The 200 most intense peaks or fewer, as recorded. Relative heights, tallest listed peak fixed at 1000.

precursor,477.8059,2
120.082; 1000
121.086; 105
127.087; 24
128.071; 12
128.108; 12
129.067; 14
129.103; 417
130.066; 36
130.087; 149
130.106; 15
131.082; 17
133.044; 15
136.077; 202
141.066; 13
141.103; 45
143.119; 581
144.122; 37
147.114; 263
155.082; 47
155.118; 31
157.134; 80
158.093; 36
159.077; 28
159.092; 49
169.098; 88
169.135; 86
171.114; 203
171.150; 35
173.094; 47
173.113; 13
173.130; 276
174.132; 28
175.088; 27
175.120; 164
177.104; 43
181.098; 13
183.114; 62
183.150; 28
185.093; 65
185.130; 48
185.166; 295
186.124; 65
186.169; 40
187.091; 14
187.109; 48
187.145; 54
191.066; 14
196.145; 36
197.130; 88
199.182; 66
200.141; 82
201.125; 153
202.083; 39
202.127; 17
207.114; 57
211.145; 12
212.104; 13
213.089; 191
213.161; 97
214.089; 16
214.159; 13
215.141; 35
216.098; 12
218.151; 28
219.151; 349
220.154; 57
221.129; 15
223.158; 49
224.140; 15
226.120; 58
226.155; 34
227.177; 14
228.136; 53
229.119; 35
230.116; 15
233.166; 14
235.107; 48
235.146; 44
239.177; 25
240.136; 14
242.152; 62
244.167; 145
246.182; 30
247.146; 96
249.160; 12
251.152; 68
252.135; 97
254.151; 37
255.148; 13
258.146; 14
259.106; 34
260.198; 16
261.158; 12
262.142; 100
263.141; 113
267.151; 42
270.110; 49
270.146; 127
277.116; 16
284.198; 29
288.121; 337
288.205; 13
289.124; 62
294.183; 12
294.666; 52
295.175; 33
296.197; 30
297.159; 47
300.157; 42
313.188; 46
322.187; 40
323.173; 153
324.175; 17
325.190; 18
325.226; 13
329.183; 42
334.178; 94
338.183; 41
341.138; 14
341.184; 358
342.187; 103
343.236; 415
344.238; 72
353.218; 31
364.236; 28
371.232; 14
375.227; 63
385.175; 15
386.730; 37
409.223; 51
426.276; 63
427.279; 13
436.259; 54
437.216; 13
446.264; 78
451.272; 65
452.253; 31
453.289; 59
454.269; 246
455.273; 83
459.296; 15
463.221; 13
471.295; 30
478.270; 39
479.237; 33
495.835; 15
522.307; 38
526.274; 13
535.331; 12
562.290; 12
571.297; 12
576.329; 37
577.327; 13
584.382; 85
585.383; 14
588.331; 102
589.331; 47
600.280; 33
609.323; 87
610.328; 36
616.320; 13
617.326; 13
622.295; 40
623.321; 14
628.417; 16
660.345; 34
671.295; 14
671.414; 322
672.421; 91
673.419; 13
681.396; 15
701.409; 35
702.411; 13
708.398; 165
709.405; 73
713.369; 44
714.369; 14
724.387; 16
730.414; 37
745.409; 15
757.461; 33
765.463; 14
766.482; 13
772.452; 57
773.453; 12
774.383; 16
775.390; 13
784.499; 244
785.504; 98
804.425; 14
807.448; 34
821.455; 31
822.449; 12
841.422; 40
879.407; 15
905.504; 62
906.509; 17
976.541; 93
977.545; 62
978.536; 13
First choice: GILSIQPVK
Est. probability: 0.99
Close rivals: none close
Modified residues: none | Elemental formula: C44H79N11O12 | Error: +6.6 ppm | Share of listed intensity explained: 27% | Bond coverage: 7 of 8 | Precursor neutral mass: 953.597 Da
Peak labels: 147.114 y1, 246.182 y2, 343.236 y3, 471.295 y4, 584.382 y5, 671.414 y6, 784.499 y7, 171.114 b2, 284.198 b3, 371.232 b4, 129.103 y1-18, 130.087 y1-17, 325.226 y3-18, 453.289 y4-18, 454.269 y4-17, 766.482 y7-18, 353.218 b4-18, 143.119 a2, 325.190 internal QPV, 329.183 internal SIQ, 130.106 y1-18+i, 144.122 a2+i, 344.238 y3+i, 455.273 y4-17+i, 585.383 y5+i, 672.421 y6+i, 673.419 y6+2i, 785.504 y7+i

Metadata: The sample originates from Arabidopsis thaliana. Sample conditions: strain: Col-0; genotype: wild type; material: seedlings (cotyledons); treatment: lincomycin; time: 6 days after sowing; extract: soluble protein fraction. Peptides were generated by digestion with trypsin. MS used: Q Exactive.